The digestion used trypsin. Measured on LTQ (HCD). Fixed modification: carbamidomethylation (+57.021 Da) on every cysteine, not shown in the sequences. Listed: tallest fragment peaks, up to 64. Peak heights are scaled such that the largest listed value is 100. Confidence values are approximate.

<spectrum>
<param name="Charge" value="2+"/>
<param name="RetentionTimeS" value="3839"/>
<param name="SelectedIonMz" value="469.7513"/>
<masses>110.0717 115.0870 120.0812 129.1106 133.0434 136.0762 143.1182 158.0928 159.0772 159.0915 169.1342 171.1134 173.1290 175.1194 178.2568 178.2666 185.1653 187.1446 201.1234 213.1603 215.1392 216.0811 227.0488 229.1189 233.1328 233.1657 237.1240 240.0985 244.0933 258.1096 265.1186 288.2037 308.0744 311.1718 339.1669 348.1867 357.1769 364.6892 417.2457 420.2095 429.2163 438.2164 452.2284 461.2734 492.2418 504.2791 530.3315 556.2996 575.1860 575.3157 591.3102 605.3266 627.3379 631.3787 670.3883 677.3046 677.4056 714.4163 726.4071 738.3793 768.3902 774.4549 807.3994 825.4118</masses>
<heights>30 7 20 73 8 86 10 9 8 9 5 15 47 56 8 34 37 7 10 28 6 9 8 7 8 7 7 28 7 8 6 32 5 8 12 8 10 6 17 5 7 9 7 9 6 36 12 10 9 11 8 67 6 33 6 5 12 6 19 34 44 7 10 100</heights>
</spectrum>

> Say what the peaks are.
175.1194: y1 +R; 288.2037: y2 +L; 417.2457: y3 +E; 504.2791: y4 +S; 605.3266: y5 +T; 768.3902: y6 +Y; 825.4118: y7 +G; 171.1134: b2 +LG; 158.0928: y1-NH3; 807.3994: y7-H2O; 143.1182: a2; 237.1240: int YT-CO; 265.1186: int YT; 136.0762: immonium Y

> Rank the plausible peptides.
LGYTSELR (0.99)

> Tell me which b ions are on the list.
b2.

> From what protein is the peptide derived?
Hypothetical conserved protein (RHE_CH01961, Q2K8T9), residues 96 to 103.